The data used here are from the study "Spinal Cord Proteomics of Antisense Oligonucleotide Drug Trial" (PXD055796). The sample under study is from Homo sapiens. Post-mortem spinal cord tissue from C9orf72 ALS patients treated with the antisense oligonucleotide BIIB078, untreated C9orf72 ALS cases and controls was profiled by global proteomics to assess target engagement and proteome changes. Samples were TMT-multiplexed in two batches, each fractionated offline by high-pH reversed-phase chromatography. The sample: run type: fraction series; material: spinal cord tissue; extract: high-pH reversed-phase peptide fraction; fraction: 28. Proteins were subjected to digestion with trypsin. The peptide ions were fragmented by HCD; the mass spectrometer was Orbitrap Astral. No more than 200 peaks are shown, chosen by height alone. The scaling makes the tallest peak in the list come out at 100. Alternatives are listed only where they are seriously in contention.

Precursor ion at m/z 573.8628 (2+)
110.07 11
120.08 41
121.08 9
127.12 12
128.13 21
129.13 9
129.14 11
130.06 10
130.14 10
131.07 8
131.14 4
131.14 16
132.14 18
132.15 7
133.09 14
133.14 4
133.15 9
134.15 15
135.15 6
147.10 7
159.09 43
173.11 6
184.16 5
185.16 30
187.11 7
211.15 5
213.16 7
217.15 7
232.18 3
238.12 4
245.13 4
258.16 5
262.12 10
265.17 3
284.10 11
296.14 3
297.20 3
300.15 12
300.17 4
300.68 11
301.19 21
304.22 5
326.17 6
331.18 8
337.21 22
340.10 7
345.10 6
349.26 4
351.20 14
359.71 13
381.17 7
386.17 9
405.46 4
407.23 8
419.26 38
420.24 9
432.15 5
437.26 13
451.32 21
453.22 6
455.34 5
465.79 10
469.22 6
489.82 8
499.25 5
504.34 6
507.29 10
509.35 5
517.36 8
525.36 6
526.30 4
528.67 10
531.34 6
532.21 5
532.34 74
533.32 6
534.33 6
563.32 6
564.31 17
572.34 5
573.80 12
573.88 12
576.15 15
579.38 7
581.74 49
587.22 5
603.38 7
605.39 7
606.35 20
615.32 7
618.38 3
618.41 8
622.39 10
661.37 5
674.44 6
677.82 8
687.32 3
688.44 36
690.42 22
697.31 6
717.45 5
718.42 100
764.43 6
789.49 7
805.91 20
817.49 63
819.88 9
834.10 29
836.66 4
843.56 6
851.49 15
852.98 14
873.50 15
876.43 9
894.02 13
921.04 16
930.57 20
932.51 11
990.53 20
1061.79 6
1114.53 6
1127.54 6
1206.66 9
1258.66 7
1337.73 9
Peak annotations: 127.12 is tag reporter, 128.13 is tag reporter, 129.13 is tag reporter, 129.14 is tag reporter, 130.14 is tag reporter, 131.14 is tag reporter, 131.14 is tag reporter, 132.14 is tag reporter, 132.15 is tag reporter, 133.14 is tag reporter, 133.15 is tag reporter, 134.15 is tag reporter, 135.15 is tag reporter, 159.09 is imm. W, 217.15 is y2, 419.26 is b1, 504.34 is a2, 532.34 is b2, 690.42 is a3, 718.42 is b3, 789.49 is a4, 817.49 is b4, 930.57 is b5
Ranking:
1. (+304.21)-NLWVLVV (confidence 90%)
Mass error: -2.0 ppm; Matched intensity: 34%; Bonds covered: 5 of 6; Source protein: Carboxypeptidase M (CPM, P14384); Position in protein: 56-62; Organism: Homo sapiens; Residues whose order the peaks leave open: none